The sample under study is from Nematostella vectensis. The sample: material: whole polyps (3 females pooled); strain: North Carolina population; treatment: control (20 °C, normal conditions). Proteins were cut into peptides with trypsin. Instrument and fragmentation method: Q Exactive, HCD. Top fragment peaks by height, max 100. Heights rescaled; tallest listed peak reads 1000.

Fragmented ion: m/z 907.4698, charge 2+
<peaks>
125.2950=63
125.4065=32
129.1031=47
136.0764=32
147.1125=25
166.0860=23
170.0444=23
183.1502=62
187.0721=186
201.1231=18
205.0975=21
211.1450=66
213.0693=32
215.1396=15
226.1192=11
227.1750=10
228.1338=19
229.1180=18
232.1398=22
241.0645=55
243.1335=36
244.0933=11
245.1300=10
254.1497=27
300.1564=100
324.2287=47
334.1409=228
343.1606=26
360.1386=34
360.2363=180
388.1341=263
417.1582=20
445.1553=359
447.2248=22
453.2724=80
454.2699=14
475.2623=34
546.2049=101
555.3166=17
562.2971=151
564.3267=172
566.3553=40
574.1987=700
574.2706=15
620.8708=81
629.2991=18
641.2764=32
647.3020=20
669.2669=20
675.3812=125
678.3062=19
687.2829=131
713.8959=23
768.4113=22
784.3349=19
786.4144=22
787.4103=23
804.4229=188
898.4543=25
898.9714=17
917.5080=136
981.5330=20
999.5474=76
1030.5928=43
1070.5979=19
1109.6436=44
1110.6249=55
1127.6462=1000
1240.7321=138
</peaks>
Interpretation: C(+39.99)PFGELPLLEISDGRK
Estimated confidence: 75%
Marked peaks: 129.10 is y1-H2O, 147.11 is y1, 183.15 is LP-CO internal, 187.07 is GE internal, 201.12 is IS internal, 205.10 is FG internal, 211.15 is LP internal, 213.07 is a2, 215.14 is EL-CO internal, 227.18 is LL internal, 241.06 is b2, 243.13 is EL internal, 245.13 is PF internal, 300.16 is GEL internal, 324.23 is LPL internal, 334.14 is FGE internal, 360.14 is a3, 360.24 is y3, 388.13 is b3, 417.16 is a4, 445.16 is b4, 447.22 is FGEL internal, 453.27 is ELPL internal, 475.26 is y4, 546.20 is a5, 555.32 is y10-H2O 2+, 562.30 is y5, 564.33 is y10 2+, 566.36 is PLLEI internal, 574.20 is b5, 620.87 is y11 2+, 669.27 is b6-H2O, 675.38 is y6, 687.28 is b6, 713.90 is y13 2+, 784.33 is b7, 786.41 is y7-H2O, 804.42 is y7, 898.45 is precursor-H2O 2+, 917.51 is y8, 1030.59 is y9, 1109.64 is y10-H2O, 1110.62 is y10-NH3, 1127.65 is y10, 1240.73 is y11